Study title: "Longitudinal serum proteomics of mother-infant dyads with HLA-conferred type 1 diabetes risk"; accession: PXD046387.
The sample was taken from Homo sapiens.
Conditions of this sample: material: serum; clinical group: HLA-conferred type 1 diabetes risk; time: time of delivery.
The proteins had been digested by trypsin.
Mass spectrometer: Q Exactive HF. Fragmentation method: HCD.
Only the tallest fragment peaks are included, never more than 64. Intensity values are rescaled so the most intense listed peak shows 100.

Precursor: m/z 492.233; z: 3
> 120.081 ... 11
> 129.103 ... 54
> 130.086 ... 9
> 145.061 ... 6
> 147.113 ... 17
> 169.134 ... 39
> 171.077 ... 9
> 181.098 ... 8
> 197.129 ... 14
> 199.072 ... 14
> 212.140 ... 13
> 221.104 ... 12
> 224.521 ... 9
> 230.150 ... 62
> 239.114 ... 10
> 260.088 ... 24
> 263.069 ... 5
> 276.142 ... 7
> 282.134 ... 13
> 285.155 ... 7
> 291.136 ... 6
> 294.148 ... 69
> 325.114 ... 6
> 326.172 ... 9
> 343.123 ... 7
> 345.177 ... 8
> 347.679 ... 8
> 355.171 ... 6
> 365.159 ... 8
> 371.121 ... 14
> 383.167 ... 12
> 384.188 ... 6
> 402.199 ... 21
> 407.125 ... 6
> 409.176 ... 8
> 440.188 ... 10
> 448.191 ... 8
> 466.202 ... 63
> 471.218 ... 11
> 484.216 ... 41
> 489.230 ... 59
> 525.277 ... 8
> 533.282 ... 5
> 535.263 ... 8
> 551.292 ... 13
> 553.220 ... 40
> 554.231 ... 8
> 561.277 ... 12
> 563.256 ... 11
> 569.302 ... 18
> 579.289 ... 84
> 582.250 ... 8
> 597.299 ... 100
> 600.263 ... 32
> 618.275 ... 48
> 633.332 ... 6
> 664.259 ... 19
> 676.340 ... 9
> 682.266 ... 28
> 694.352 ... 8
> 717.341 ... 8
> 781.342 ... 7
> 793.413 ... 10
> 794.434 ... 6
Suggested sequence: SGTHTLPVESGDM[Oxidation]K [very strong]
Elemental formula: C60H99N17O24S | Theoretical neutral mass: 1473.6770 Da | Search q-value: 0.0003 | Neutral mass: 1473.677 Da
Assignments: y1-H2O = 129.103, y1-NH3 = 130.086, b2 = 145.061, y1 = 147.113, internal PV-CO = 169.134, internal PV = 197.129, internal TH-H2O = 221.104, y2-CH4SO = 230.150, internal TH = 239.114, internal SGD = 260.088, internal DM[Oxidation] = 263.069, y2 = 294.148, internal PVE = 326.172, y3-CH4SO = 345.177, b7++ = 347.679, a4 = 355.171, b4-H2O = 365.159, b4 = 383.167, y4-CH4SO = 402.199, internal SGDM[Oxidation] = 407.125, y3 = 409.176, y4-H2O = 448.191, y4 = 466.202, b5 = 484.216, y5-CH4SO = 489.230, a6 = 569.302, b6-H2O = 579.289, b6 = 597.299, y6-CH4SO = 618.275, y6-H2O = 664.259, b7-H2O = 676.340, y6 = 682.266, b7 = 694.352, y7-CH4SO = 717.341, y7 = 781.342, b8 = 793.413